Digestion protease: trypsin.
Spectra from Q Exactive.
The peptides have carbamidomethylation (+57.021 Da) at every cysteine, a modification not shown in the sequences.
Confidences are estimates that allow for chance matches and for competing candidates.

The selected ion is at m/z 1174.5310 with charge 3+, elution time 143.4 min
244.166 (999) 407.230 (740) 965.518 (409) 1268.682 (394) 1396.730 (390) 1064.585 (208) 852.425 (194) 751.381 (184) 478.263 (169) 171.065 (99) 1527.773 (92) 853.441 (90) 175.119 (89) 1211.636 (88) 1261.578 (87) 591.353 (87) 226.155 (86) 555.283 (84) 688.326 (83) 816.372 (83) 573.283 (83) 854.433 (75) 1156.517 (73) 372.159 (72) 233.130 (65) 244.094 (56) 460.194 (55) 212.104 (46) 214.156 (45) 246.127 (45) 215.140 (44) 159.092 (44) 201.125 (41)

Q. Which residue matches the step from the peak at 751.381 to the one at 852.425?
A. A difference of 101.044 is observed; it matches threonine (T), residue mass 101.048.

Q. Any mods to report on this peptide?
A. The answer is no.

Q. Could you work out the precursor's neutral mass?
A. 3520.571 Da. Working: subtract the proton mass 1.00728 from the m/z, then multiply by 3.

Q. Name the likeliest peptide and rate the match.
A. VSDGTIDQSEQTFLDDDQMGAGFVLTCIAYPK
Assignment confidence: highly likely

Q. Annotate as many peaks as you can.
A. 244.166 y2+ +PK | 407.230 y3+ +Y | 478.263 y4+ +A | 591.353 y5+ +I | 751.381 y6+ +C | 852.425 y7+ +T | 965.518 y8+ +L | 1064.585 y9+ +V | 1211.636 y10+ +F | 1268.682 y11+ +G | 1396.730 y13+ +GA | 1527.773 y14+ +M | 573.283 b6+ | 688.326 b7+ +D | 816.372 b8+ +Q | 1261.578 b12+ | 226.155 y2-H2O+ | 555.283 b6-H2O+ | 215.140 TI internal | 244.094 DQ internal

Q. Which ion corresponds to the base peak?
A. m/z 244.166 is identified as y2+, representing the last 2 residues (PK), charge 1+.

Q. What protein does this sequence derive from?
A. Ferredoxin (petF, A0T0N0, Thalassiosira pseudonana), residues 54 to 85.

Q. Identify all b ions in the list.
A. b6, b7, b8 and b12.

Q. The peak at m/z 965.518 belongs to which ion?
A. Peak m/z 965.518 -> y8+: the last 8 residues (LTCIAYPK), charge 1+.